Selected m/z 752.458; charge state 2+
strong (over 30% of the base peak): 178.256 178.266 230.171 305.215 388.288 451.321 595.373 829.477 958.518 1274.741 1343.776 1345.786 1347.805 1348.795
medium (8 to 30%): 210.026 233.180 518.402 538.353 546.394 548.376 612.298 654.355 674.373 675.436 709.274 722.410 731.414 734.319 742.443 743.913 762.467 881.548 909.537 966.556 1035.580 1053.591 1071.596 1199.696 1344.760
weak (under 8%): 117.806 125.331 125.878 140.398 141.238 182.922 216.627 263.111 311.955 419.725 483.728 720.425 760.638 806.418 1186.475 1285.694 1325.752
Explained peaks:
451.321 → y1
538.353 → y2
595.373 → y3
742.443 → y4
829.477 → y5
958.518 → y6
1071.596 → y7
546.394 → b2
675.436 → b3
762.467 → b4
909.537 → b5
966.556 → b6
1053.591 → b7
1035.580 → b7-H2O
518.402 → a2
881.548 → a5
305.215 → intact tag
Peptide call: K(+304.21)IESFGSK(+304.21)
Est. probability: 80%
Alternative assignments: (+304.21)-KIESFGSK(+304.21) (20%)
Protein match: Peptidyl-prolyl cis-trans isomerase F, mitochondrial (Ppif, Q99KR7)
Position in protein: 182-189

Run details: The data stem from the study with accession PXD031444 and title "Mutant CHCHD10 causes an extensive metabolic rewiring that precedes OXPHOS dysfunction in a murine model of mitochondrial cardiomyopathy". The sample originates from Mus musculus. Conditions of this sample: material: heart. Peptides were generated by digestion with trypsin. Which instrument and fragmentation? Orbitrap Fusion Lumos and HCD.